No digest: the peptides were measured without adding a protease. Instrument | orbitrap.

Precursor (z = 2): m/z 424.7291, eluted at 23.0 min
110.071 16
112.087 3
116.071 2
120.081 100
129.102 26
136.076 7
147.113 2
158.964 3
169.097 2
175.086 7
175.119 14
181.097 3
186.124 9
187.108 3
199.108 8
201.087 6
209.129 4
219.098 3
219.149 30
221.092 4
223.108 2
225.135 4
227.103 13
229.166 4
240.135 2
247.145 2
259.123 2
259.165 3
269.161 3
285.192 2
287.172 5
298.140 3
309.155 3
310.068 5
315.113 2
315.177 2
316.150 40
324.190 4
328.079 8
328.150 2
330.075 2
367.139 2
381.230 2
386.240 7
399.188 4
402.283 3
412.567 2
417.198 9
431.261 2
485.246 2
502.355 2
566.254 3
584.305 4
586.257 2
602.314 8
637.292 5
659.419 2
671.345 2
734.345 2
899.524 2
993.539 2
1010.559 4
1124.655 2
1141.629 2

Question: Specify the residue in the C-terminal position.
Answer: A, alanine.

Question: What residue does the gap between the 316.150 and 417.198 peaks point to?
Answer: A gap of 101.048 fits threonine (T), residue mass 101.048.

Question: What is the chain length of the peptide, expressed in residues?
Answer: 8 amino acid residues.

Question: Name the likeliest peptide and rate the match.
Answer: FVGKTPEA, probability 95%

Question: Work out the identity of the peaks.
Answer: {"120.081": "immonium F", "181.097": "TP-H2O internal", "186.124": "GK internal", "199.108": "TP internal", "201.087": "y2-H2O", "219.098": "y2", "219.149": "a2", "227.103": "PE internal", "247.145": "b2", "269.161": "GKT-H2O internal", "285.192": "VGK internal", "287.172": "GKT internal", "298.140": "y3-H2O", "316.150": "y3", "328.150": "TPE internal", "386.240": "VGKT internal", "399.188": "y4-H2O", "417.198": "y4", "584.305": "y6-H2O", "602.314": "y6"}

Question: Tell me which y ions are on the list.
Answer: y2, y3, y4 and y6.

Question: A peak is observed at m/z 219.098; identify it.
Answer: The peak at m/z 219.098 is assigned to y2, which represents the last 2 residues (EA), charge 1+.